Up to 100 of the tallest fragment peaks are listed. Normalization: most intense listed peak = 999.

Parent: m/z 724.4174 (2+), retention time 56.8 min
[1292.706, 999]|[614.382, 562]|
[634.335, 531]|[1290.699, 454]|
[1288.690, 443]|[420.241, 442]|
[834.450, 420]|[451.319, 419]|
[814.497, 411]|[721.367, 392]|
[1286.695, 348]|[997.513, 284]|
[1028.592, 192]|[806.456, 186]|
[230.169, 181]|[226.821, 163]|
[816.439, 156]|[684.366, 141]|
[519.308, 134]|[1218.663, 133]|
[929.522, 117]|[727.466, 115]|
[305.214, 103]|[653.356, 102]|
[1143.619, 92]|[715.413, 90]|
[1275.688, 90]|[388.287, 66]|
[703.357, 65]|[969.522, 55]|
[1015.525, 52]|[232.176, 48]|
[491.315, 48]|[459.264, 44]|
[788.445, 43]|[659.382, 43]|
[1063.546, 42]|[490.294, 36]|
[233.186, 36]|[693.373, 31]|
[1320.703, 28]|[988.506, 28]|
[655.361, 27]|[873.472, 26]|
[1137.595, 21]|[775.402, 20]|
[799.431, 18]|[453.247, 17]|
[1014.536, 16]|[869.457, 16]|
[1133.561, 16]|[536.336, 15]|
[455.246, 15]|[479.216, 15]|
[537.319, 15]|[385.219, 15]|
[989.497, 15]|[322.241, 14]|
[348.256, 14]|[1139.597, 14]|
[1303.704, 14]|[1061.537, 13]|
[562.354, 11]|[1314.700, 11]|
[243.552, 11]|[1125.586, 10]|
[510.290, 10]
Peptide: [TMTpro]-DVDSIYK[TMTpro] (confidence 99%)
Elemental formula: C53[13C]14H108N10[15N]4O20 | Calculated mass: 1446.8215 Da | Mass error: -0.9 ppm | Share of listed intensity explained: 54% | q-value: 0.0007
Assigned peaks: 451.319 is y1 | 614.382 is y2 | 727.466 is y3 | 814.497 is y4 | 929.522 is y5 | 1028.592 is y6 | 420.241 is b1 | 519.308 is b2 | 634.335 is b3 | 721.367 is b4 | 834.450 is b5 | 997.513 is b6 | 703.357 is b4-H2O | 816.439 is b5-H2O | 491.315 is a2 | 693.373 is a4 | 806.456 is a5 | 969.522 is a6 | 715.413 is prec-H2O(2+) | 479.216 is int(DSIY) | 305.214 is tag ion

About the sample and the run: Enzymatic digestion was performed using trypsin. Instrument used: Orbitrap Fusion Lumos.